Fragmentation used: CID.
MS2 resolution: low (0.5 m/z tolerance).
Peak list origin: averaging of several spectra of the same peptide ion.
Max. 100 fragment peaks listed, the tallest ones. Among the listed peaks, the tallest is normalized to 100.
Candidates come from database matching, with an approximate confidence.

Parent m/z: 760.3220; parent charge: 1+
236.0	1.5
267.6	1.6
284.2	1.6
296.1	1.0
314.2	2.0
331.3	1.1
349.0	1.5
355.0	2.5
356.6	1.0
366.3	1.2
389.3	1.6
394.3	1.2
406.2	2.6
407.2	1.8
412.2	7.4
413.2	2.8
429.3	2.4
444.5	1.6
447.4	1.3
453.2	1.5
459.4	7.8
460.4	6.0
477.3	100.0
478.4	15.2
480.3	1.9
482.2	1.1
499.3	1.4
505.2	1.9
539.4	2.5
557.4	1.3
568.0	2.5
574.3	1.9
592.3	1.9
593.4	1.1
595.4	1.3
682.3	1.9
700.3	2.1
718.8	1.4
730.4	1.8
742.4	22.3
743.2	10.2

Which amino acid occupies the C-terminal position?
R (arginine).

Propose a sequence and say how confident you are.
Q[Gln->pyro-Glu]GDAGSSR [confident]

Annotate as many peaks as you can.
y4: 406.2
y5: 477.3
b5: 412.2
prec-H2O: 742.4
b5 13C: 413.2
y5 13C: 478.4